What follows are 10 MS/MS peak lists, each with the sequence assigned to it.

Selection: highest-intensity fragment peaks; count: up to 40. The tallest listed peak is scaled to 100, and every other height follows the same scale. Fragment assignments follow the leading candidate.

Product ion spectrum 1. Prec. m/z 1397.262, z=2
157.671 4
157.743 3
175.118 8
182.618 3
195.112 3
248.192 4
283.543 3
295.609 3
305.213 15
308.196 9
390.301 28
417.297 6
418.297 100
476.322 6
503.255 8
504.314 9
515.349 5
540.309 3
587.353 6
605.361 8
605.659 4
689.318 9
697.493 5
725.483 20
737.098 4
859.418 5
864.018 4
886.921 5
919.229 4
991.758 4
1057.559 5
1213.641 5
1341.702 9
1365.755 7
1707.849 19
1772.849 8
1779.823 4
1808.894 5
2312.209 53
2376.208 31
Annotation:
175.118 → y(1)
195.112 → internal PP
305.213 → intact tag
308.196 → internal PPL
390.301 → a(1)
418.297 → b(1)
503.255 → y(5)
504.314 → internal PPLPV
515.349 → b(2)
605.361 → internal PPLPVT
689.318 → y(7)
697.493 → a(4)
725.483 → b(4)
859.418 → y(9)
1057.559 → y(11)
1213.641 → y(13)
1341.702 → y(15)
1707.849 → y(19)-CH4SO
1808.894 → y(20)-CH4SO
2312.209 → y(25)-CH4SO
2376.208 → y(25)
Candidates:
* (+304.21)-LPPLPVTPGM(+15.99)EGAGVVVAVGEGVGDR [90%]
Neutral mass: 2792.509 Da

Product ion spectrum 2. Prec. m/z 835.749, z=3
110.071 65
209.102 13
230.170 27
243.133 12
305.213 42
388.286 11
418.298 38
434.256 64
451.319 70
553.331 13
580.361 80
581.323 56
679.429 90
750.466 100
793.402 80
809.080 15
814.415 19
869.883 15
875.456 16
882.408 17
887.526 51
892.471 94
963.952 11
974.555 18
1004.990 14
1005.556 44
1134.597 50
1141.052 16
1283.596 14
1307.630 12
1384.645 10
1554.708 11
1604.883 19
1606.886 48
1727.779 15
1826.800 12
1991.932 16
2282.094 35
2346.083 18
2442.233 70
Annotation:
110.071 → Imm-H
209.102 → internal HA
243.133 → internal LE
305.213 → intact tag
434.256 → b(1)
451.319 → y(1)
553.331 → a(2)
580.361 → y(2)
581.323 → b(2)
679.429 → y(3)
750.466 → y(4)
793.402 → b(4)
814.415 → precursor-CH4SO+++
887.526 → y(5)
892.471 → b(5)
974.555 → y(6)
1005.556 → b(6)
1134.597 → b(7)
1283.596 → b(8)
1307.630 → y(9)-CH4SO
1384.645 → b(9)
1554.708 → b(11)-CH4SO
1826.800 → b(13)
Candidates:
* [+304.2071]-EFPDVLEC[+45.9877]TM[+15.9949]SHAVEK[+304.2071] [90%]
Neutral mass: 2504.225 Da

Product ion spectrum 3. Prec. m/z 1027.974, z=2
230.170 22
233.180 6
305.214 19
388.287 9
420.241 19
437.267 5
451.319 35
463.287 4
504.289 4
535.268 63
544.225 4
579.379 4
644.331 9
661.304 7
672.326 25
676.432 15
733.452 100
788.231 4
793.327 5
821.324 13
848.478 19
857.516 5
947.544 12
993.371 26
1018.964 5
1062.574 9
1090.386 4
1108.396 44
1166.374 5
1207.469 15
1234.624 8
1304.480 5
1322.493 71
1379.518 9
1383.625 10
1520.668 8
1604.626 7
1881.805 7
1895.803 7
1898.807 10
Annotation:
305.214 → intact tag
420.241 → b(1)
451.319 → y(1)
535.268 → b(2)
579.379 → y(2)
644.331 → a(3)
672.326 → b(3)
676.432 → y(3)
733.452 → y(4)
793.327 → a(4)
821.324 → b(4)
848.478 → y(5)
947.544 → y(6)
993.371 → b(6)
1018.964 → precursor-H2O++
1062.574 → y(7)
1090.386 → b(7)-H2O
1108.396 → b(7)
1207.469 → b(8)
1234.624 → y(9)
1304.480 → b(9)-H2O
1322.493 → b(9)
1379.518 → b(10)
1383.625 → y(10)
1520.668 → y(11)
1604.626 → b(12)
Candidates:
* [+304.2071]-DDHC[+45.9877]GDDVDGPQK[+304.2071] [90%]
Neutral mass: 2053.933 Da

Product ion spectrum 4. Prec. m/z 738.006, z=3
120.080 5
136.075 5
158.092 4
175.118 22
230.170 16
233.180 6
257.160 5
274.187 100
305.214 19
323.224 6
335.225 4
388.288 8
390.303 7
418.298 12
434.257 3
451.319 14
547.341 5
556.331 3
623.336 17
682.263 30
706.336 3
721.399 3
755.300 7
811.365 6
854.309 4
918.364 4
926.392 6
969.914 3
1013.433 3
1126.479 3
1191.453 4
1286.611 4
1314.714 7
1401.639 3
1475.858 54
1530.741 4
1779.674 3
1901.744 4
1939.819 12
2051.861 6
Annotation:
158.092 → y(1)-NH3
175.118 → y(1)
257.160 → y(2)-NH3
274.187 → y(2)
305.214 → intact tag
390.303 → a(1)
418.298 → b(1)
547.341 → b(2)
682.263 → y(6)
811.365 → b(4)
854.309 → y(8)
926.392 → b(5)
969.914 → b(12)++
1286.611 → y(9)
1401.639 → y(10)
1530.741 → b(8)
Candidates:
* [+304.2071]-IEC[+45.9877]DDK[+304.2071]GDGSC[+45.9877]DVR [90%]
Neutral mass: 2210.996 Da

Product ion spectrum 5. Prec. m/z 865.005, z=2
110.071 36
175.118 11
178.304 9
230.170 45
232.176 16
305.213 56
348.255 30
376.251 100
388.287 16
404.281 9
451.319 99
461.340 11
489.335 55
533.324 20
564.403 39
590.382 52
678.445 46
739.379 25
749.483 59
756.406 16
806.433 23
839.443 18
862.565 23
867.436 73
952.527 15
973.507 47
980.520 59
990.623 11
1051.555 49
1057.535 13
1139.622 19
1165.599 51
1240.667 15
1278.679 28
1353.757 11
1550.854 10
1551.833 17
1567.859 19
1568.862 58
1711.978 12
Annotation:
305.213 → intact tag
348.255 → a(1)
376.251 → b(1)
451.319 → y(1)
461.340 → a(2)
489.335 → b(2)
564.403 → y(2)
590.382 → b(3)
678.445 → y(3)
739.379 → b(4)
749.483 → y(4)
839.443 → a(5)
862.565 → y(5)
867.436 → b(5)
952.527 → a(6)
980.520 → b(6)
990.623 → y(6)
1051.555 → b(7)
1139.622 → y(7)
1165.599 → b(8)
1240.667 → y(8)
1278.679 → b(9)
1353.757 → y(9)
Candidates:
* [+304.2071]-ALTC[+45.9877]QLANLK[+304.2071] [90%]
Neutral mass: 1727.995 Da

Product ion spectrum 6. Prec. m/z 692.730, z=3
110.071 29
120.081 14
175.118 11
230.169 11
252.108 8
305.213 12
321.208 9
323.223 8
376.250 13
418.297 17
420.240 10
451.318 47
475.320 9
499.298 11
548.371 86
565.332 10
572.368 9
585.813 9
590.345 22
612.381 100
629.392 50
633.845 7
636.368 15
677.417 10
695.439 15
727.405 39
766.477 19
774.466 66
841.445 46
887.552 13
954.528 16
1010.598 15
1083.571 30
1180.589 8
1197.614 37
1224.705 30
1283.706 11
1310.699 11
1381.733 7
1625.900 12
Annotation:
110.071 → Imm-H
120.081 → Imm-F
252.108 → internal HN
305.213 → intact tag
420.240 → b(1)
451.318 → y(1)
548.371 → y(2)
590.345 → b(3)
695.439 → y(3)
727.405 → b(4)
766.477 → y(4)
841.445 → b(5)
954.528 → b(6)
1083.571 → b(7)
1180.589 → b(8)-NH3
1197.614 → b(8)
1310.699 → b(9)
1381.733 → b(10)
Candidates:
* (+304.21)-DGIHNLENIAFPK(+304.21) [99%]
Neutral mass: 2075.168 Da

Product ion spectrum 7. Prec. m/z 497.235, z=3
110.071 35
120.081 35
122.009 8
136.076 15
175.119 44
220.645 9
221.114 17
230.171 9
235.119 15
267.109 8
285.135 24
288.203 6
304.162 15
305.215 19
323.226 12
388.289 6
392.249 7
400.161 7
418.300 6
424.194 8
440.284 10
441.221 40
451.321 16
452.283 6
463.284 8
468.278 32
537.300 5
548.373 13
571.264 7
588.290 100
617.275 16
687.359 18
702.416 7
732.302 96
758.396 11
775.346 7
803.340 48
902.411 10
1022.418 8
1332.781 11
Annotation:
110.071 → Imm-H
120.081 → Imm-F
136.076 → Imm-Y
175.119 → y(1)
221.114 → y(3)++
267.109 → internal HE
285.135 → internal FH
304.162 → y(2)
305.215 → intact tag
424.194 → y(3)-NH3
440.284 → a(1)
441.221 → y(3)
468.278 → b(1)
571.264 → y(4)-NH3
588.290 → y(4)
617.275 → b(2)
687.359 → y(5)
732.302 → b(3)
758.396 → y(6)
775.346 → a(4)
803.340 → b(4)
902.411 → b(5)
1022.418 → y(8)
Candidates:
* [+304.2071]-YC[+45.9877]DAVFHER [90%]
Neutral mass: 1488.683 Da

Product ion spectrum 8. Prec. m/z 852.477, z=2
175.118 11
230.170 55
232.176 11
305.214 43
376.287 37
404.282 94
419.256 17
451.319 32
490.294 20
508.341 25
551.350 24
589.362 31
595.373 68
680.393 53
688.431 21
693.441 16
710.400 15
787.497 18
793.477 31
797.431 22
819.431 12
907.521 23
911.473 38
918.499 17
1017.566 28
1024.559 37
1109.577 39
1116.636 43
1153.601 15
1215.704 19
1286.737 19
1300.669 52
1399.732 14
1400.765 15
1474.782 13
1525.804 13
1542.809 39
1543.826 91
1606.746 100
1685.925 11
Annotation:
305.214 → intact tag
376.287 → a(1)
404.282 → b(1)
451.319 → y(1)
508.341 → y(2)
551.350 → b(2)
595.373 → y(3)
680.393 → b(3)
710.400 → y(4)
793.477 → b(4)
797.431 → y(5)
907.521 → b(5)
911.473 → y(6)
1024.559 → y(7)
1109.577 → b(7)
1153.601 → y(8)
1300.669 → y(9)
Candidates:
* (+304.21)-VFELNSDSGK(+304.21) [99%]
Neutral mass: 1702.939 Da

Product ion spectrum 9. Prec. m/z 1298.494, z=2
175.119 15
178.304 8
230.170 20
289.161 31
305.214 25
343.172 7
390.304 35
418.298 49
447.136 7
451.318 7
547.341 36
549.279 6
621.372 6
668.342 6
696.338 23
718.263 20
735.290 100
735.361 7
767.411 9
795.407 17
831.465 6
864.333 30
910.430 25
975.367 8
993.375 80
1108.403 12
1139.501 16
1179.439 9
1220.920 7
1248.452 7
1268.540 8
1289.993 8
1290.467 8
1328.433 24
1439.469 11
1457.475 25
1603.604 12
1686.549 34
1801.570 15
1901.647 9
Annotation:
175.119 → y(1)
289.161 → y(3)
305.214 → intact tag
390.304 → a(1)
418.298 → b(1)
447.136 → internal EPAC[+45.9877]
547.341 → b(2)
668.342 → a(3)
696.338 → b(3)
718.263 → y(7)-NH3
735.290 → y(7)
767.411 → a(4)
795.407 → b(4)
864.333 → y(8)
910.430 → b(5)
975.367 → y(9)-H2O
993.375 → y(9)
1108.403 → y(10)
1139.501 → b(7)
1179.439 → y(11)
1268.540 → b(8)
1328.433 → y(12)
1439.469 → y(13)-H2O
1457.475 → y(13)
1603.604 → b(11)
1686.549 → y(15)
1801.570 → y(16)
Candidates:
* [+304.2071]-LEC[+45.9877]VDNDEC[+45.9877]ADEEPAC[+45.9877]EGGR [90%]
Neutral mass: 2594.973 Da

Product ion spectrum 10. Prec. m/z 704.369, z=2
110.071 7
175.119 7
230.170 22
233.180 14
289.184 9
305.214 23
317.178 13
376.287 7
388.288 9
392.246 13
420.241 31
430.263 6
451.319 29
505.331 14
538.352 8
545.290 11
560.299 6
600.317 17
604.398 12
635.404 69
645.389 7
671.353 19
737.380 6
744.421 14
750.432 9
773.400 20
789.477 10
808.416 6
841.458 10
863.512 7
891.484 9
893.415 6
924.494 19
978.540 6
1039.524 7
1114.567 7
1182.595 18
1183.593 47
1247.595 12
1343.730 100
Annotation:
305.214 → intact tag
392.246 → a(1)
420.241 → b(1)
451.319 → y(1)
560.299 → b(3)-CH4SO
600.317 → y(2)
671.353 → y(3)
737.380 → b(4)
744.421 → b(5)-CH4SO
808.416 → b(5)
841.458 → y(5)
893.415 → b(6)-CH4SO
924.494 → y(6)-CH4SO
Candidates:
* [+304.2071]-DM[+15.9949]GLAC[+45.9877]K[+304.2071] [90%]
Neutral mass: 1406.723 Da

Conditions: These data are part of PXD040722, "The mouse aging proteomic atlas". Origin (species): Mus musculus. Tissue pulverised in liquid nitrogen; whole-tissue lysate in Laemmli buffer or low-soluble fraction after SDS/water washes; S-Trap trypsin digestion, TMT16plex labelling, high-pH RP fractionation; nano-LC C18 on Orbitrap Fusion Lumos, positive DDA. enzyme=trypsin. The data come from Orbitrap Fusion Lumos.